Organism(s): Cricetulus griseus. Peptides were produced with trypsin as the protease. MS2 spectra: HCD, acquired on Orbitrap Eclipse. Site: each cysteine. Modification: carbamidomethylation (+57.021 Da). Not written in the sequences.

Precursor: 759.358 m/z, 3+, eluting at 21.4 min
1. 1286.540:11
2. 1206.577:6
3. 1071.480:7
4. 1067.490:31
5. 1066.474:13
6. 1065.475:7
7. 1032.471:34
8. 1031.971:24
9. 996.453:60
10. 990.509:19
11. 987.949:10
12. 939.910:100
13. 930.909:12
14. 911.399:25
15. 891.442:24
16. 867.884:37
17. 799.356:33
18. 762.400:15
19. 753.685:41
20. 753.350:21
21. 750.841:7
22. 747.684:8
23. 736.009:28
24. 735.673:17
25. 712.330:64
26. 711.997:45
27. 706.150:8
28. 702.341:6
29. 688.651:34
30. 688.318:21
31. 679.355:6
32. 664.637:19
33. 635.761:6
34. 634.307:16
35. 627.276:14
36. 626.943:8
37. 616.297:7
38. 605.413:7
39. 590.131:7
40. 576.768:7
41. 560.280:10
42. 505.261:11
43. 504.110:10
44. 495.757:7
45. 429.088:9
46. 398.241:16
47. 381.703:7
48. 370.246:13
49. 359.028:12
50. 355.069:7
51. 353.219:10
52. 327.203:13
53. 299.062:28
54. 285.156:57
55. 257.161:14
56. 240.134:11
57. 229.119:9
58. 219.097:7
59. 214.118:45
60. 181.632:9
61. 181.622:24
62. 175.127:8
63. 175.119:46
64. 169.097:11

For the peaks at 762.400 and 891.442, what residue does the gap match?
Difference 129.042, in line with glutamate (E) (residue mass 129.043).

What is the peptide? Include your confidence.
* AAAALGSHGSCSSEVEKETQEK: 99%

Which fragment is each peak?
- b(3), 214.118
- internal-EV, 229.119
- a(4), 257.161
- b(4), 285.156
- internal-AAAL, 327.203
- a(5), 370.246
- y(6)^2+, 381.703
- b(5), 398.241
- y(8)^2+, 495.757
- y(4), 505.261
- y(9)^2+, 560.280
- y(5)-H2O, 616.297
- y(5), 634.307
- b(8), 679.355
- y(19)^3+, 688.318
- y(19)^3+ iso1, 688.651
- y(20)^3+, 711.997
- y(20)^3+ iso1, 712.330
- y(21)^3+, 735.673
- y(21)^3+ iso1, 736.009
- p-H2O^3+, 753.350
- p-NH3^3+, 753.685
- y(6), 762.400
- y(14)^2+, 799.356
- y(15)^2+, 867.884
- y(7), 891.442
- y(16)^2+, 911.399
- y(17)-H2O^2+, 930.909
- y(17)^2+, 939.910
- y(8), 990.509
- y(18)^2+, 996.453
- y(19)^2+, 1031.971
- y(19)^2+ iso1, 1032.471
- b(21)^2+, 1065.475
- y(20)^2+, 1067.490
- y(10), 1206.577
- b(14), 1286.540